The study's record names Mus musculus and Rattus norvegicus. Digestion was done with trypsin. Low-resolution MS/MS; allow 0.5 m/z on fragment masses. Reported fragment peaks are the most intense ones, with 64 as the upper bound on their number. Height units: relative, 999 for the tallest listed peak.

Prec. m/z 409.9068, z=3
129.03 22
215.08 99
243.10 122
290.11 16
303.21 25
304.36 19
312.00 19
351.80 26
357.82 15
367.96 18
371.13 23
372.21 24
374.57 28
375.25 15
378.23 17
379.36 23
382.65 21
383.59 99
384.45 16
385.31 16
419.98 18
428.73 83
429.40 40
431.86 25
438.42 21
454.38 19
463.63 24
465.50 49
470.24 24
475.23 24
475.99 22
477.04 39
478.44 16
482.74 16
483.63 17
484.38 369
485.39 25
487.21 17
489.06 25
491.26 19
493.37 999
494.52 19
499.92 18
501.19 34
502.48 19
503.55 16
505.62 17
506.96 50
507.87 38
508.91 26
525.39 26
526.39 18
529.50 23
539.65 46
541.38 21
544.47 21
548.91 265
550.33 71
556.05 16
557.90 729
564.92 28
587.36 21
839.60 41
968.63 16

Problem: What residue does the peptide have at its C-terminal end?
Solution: Lysine, symbol K.

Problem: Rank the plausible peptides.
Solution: {"IEETNRPLKK": 0.99}

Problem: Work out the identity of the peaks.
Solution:
215.08: a2
243.10: b2
428.73: y7^2
484.38: y8-18^2
493.37: y8^2
541.38: b9^2
548.91: y9-18^2
557.90: y9^2
587.36: b5

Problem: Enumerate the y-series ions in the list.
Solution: y7, y8 and y9.

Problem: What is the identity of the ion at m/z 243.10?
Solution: At m/z 243.10 the ion is b2, which denotes the first 2 residues (IE), charge 1+.

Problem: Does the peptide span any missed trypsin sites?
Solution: Uncut after K9; total 1.